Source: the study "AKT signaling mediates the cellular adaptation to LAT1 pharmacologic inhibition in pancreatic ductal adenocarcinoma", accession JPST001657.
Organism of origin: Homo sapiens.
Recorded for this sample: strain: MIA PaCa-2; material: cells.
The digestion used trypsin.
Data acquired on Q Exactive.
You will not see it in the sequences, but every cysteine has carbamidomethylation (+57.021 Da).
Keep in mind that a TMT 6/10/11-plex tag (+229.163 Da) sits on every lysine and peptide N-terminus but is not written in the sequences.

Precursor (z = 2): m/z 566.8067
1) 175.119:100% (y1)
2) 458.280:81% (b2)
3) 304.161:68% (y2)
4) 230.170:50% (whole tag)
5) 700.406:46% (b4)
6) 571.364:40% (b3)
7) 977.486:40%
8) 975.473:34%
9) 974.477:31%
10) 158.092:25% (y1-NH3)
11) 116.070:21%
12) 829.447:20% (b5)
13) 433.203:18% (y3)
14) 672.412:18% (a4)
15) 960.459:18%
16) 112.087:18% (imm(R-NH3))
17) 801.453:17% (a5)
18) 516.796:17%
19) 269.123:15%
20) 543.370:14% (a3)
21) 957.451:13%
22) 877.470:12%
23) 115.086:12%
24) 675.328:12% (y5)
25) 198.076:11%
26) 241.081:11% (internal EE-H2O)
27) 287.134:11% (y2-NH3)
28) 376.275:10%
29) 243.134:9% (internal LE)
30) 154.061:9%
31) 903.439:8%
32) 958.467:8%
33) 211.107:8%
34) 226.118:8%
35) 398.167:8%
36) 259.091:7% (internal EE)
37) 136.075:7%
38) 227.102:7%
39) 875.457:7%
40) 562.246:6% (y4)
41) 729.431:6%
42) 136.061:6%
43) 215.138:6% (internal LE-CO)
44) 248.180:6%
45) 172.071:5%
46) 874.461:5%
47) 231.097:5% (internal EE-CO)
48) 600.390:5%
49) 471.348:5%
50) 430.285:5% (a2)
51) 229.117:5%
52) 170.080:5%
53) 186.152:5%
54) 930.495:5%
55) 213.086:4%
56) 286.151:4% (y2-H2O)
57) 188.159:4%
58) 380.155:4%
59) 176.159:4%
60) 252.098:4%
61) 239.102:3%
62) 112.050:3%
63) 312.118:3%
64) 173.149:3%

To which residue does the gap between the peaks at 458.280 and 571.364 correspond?
The gap equals 113.084 and corresponds to leucine or isoleucine (L/I), which has a residue mass of 113.084.

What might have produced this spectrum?
- EVLEEER | probable

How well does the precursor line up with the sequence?
The calculated m/z comes out at 566.8060, for an error of +1.2 ppm.

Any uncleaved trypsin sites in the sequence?
The peptide contains none.

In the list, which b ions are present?
b2, b3, b4 and b5.